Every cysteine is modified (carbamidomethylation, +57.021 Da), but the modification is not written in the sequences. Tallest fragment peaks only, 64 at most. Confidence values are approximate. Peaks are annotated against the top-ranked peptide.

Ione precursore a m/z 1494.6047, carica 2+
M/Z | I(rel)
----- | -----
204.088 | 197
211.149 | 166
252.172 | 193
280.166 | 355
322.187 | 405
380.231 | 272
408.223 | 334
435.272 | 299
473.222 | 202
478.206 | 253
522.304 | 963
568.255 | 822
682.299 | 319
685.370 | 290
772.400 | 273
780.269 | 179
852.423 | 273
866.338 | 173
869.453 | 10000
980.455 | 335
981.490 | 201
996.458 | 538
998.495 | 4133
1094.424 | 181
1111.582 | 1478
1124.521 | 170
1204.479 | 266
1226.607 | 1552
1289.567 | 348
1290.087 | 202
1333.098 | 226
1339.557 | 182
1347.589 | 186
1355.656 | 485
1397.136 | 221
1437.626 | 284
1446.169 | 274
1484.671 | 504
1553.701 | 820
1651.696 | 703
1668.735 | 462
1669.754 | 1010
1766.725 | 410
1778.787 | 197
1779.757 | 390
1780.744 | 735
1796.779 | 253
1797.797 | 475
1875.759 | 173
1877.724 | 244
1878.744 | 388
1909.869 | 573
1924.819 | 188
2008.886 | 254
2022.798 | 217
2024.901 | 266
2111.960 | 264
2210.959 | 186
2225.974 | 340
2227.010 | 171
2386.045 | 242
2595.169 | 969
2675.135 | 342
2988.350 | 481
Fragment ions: y2 at 322.187, b5-H3PO4 at 408.223, y3 at 435.272, y4 at 522.304, b6-H3PO4 at 568.255, b7-H3PO4 at 682.299, y5 at 685.370, y6 at 772.400, b7 at 780.269, y7-NH3 at 852.423, y7 at 869.453, b10-H3PO4 at 996.458, y8 at 998.495, b10 at 1094.424, y9 at 1111.582, b11-H3PO4 at 1124.521, b11-H2O at 1204.479, y10 at 1226.607, y11 at 1355.656, y13-H3PO4 at 1553.701, y13 at 1651.696, y14-H3PO4 at 1668.735, y14 at 1766.725, y15-H3PO4 at 1796.779, y15-H3PO4 M+1 at 1797.797, y16-H3PO4 at 1909.869, y22-H3PO4 at 2595.169, y22-H2O at 2675.135
Sequences that fit:
1. AGS[+79.9663]PLCNSNLQDS[+79.9663]EEDIEPSYSLFR - 99%
Elemental formula: C119H184N32O52P2S
Precursor error: +0.5 ppm
Explained intensity: 73%
Bonds covered: 14 of 24
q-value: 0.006
Protein match: Rho GTPase-activating protein 35 (ARHGAP35, Q9NRY4)
Position in protein: 973-997
Species: Homo sapiens
Order not shown by the fragments: A1-N7, S8-L10, S13-E14, F24-R25

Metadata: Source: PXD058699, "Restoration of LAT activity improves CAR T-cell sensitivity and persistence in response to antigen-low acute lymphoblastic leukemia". This sample is of Homo sapiens origin. Proteins were subjected to digestion with trypsin. The spectra were recorded on Q Exactive HF-X. Fragment peaks have been charge-reduced to 1+ wherever their charge could be determined.